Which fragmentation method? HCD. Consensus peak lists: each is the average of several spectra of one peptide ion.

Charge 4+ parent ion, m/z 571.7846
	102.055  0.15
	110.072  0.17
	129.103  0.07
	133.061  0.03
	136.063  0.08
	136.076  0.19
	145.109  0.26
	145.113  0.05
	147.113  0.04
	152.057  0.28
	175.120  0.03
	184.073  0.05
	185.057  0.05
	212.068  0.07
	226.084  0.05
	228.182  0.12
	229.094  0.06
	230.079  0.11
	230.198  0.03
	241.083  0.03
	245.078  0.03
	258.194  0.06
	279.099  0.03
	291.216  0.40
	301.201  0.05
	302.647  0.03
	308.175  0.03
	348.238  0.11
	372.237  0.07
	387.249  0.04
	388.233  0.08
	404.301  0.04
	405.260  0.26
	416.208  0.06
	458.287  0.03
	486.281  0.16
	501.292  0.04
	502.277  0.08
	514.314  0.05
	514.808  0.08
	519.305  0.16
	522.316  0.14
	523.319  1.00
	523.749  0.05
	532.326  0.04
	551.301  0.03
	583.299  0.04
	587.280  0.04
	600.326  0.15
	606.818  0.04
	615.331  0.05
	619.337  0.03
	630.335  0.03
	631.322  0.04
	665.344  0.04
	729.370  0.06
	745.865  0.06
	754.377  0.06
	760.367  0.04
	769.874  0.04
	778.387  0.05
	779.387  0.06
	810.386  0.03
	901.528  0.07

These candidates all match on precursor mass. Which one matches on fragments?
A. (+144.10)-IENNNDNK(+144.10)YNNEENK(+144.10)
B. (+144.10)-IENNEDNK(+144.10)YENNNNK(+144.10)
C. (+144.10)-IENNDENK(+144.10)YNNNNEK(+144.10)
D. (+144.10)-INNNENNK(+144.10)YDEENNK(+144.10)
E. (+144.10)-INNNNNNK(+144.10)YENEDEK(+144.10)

Result: D, (+144.10)-INNNENNK(+144.10)YDEENNK(+144.10). b and y ion matches: 9 for A, 7 for B, 5 for C, 11 for D and 6 for E.

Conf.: confident
Interpreted peaks: 102.055 (immonium E); 136.076 (immonium Y); 145.109 (tag ion); 230.198 (a1); 258.194 (b1); 291.216 (y1); 372.237 (b2); 387.249 (y2-H2O); 388.233 (y2-NH3); 405.260 (y2); 458.287 (a3); 486.281 (b3); 501.292 (y3-H2O); 502.277 (y3-NH3); 519.305 (y3); 551.301 (int K(+144.10)YD); 583.299 (b4-NH3); 600.326 (b4); 606.818 (b8-NH3++); 615.331 (b8++); 630.335 (y4-H2O); 631.322 (y4-NH3); 665.344 (int NK(+144.10)YD); 729.370 (b5); 745.865 (b10-NH3++); 754.377 (b10++); 760.367 (y5-NH3); 769.874 (y10-NH3++); 778.387 (y10++); 810.386 (b11-NH3++)